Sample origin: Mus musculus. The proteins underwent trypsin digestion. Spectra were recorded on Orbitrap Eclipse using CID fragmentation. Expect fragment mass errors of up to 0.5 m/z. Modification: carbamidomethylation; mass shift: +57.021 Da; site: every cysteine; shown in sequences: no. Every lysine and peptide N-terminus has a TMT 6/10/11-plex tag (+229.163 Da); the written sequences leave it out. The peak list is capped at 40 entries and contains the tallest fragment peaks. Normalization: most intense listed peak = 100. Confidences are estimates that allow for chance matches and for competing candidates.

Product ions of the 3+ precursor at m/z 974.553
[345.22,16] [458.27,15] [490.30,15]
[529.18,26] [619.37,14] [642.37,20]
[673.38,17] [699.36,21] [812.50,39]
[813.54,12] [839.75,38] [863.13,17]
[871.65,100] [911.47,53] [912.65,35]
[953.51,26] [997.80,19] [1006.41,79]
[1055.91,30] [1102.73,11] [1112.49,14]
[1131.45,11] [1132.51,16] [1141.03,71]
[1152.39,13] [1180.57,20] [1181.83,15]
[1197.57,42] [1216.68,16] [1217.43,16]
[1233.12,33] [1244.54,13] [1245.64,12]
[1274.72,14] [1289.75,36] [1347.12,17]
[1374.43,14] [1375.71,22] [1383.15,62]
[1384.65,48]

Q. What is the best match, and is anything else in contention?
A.
* DLALGLVPGDRLVEINGQNVENK (0.99)

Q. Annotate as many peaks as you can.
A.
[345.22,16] [b1] [458.27,15] [b2] [490.30,15] [y2]
[529.18,26] [b3] [619.37,14] [y3] [642.37,20] [b4]
[673.38,17] [?] [699.36,21] [b5] [812.50,39] [b6]
[813.54,12] [b6 isotope] [839.75,38] [b14++] [863.13,17] [?]
[871.65,100] [y13++] [911.47,53] [b7] [912.65,35] [b7 isotope]
[953.51,26] [b16++] [997.80,19] [?] [1006.41,79] [y16++]
[1055.91,30] [y17++] [1102.73,11] [b19++] [1112.49,14] [y18++]
[1131.45,11] [y8] [1132.51,16] [?] [1141.03,71] [y19++]
[1152.39,13] [b20++] [1180.57,20] [b10] [1181.83,15] [?]
[1197.57,42] [y20++] [1216.68,16] [b21++] [1217.43,16] [?]
[1233.12,33] [y21++] [1244.54,13] [y9] [1245.64,12] [y9 isotope]
[1274.72,14] [?] [1289.75,36] [?] [1347.12,17] [?]
[1374.43,14] [?] [1375.71,22] [?] [1383.15,62] [?]
[1384.65,48] [?]